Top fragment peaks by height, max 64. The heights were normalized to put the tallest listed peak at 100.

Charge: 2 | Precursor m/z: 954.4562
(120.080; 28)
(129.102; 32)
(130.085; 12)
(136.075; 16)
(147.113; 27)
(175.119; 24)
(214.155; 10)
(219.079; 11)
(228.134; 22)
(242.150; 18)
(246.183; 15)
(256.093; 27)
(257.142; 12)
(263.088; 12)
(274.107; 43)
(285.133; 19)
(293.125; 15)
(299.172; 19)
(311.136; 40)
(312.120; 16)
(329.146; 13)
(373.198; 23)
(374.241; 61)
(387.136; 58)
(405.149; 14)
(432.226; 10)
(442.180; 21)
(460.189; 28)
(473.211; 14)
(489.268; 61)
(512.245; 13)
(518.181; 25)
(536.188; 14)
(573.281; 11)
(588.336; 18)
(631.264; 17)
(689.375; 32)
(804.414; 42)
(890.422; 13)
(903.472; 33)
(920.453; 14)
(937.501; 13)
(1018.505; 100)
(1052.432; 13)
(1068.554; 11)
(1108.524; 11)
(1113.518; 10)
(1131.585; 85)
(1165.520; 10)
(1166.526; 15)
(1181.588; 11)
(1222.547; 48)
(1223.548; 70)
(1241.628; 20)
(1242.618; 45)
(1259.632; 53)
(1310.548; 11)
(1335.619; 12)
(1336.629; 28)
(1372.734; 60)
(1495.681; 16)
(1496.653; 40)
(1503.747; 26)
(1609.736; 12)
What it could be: {"EGSMMLQIDVDTVN[Deamidated]GGLK": "99%"}
Modifications: deamidation on N14
Elemental formula: C79H134N20O30S2
Mass error: -2.0 ppm
Cleavages seen: 13 of 17
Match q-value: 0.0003
Protein match: Methanethiol oxidase (Selenbp1, P17563)
Annotated peaks:
y10 1018.505
y11 1131.585
y4 374.241
y5 489.268
y13 1372.734
b4-H2O 387.136
y12 1259.632
y12-NH3 1242.618
b3 274.107
y8 804.414
y9 903.472
y1-H2O 129.102
y7 689.375
y1 147.113
b3-H2O 256.093
y14 1503.747
b5-H2O 518.181
int. GGL 228.134
y12-H2O 1241.628
y6 588.336
int. LQ 242.150
b6-H2O 631.264
b4 405.149
b5 536.188
b8 890.422
int. VN[Deamidated]GG 329.146
y1-NH3 130.085
int. MM 263.088
int. SM 219.079
int. LQ-CO 214.155

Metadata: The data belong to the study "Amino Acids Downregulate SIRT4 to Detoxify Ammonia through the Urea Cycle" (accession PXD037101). The sample originates from Mus musculus. Sample conditions: material: liver; extract: carbamyl-lysine peptide immunoenrichment. The digestion used trypsin. Spectra were recorded on Orbitrap Fusion Lumos using HCD fragmentation.